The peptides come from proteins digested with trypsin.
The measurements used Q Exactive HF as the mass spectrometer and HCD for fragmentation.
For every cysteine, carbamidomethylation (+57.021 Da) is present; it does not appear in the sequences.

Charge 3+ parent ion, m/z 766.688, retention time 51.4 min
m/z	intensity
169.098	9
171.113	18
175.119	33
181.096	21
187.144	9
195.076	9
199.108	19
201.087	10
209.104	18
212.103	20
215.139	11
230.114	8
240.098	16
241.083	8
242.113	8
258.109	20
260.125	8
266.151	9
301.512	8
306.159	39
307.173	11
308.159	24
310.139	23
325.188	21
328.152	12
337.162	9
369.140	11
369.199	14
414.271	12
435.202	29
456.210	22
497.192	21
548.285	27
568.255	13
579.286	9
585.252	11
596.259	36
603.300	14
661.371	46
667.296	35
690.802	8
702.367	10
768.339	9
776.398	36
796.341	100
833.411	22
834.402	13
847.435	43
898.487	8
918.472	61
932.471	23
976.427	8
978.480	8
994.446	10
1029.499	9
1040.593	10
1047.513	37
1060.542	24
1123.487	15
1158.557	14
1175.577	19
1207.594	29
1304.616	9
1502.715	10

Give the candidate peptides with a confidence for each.
1. HAGACVAEPTEQEAADLLEMR [very strong]

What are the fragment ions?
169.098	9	?
171.113	18	int VA
175.119	33	y1
181.096	21	int PT-18
187.144	9	?
195.076	9	?
199.108	19	int PT
201.087	10	int AE
209.104	18	b2
212.103	20	?
215.139	11	?
230.114	8	int EQ-28
240.098	16	int EQ-18
241.083	8	?
242.113	8	?
258.109	20	int EQ
260.125	8	?
266.151	9	?
301.512	8	?
306.159	39	y2
307.173	11	?
308.159	24	?
310.139	23	int EPT-18
325.188	21	?
328.152	12	int EPT
337.162	9	b4
369.140	11	?
369.199	14	?
414.271	12	?
435.202	29	y3
456.210	22	int PTEQ
497.192	21	b5
548.285	27	y4
568.255	13	?
579.286	9	y10-18^2
585.252	11	int PTEQE
596.259	36	b6
603.300	14	?
661.371	46	y5
667.296	35	b7
690.802	8	b13^2
702.367	10	?
768.339	9	?
776.398	36	y6
796.341	100	b8
833.411	22	?
834.402	13	?
847.435	43	y7
898.487	8	?
918.472	61	y8
932.471	23	?
976.427	8	b10-18
978.480	8	?
994.446	10	b10
1029.499	9	y9-18
1040.593	10	?
1047.513	37	y9
1060.542	24	?
1123.487	15	b11
1158.557	14	y10-17
1175.577	19	y10
1207.594	29	?
1304.616	9	y11
1502.715	10	y13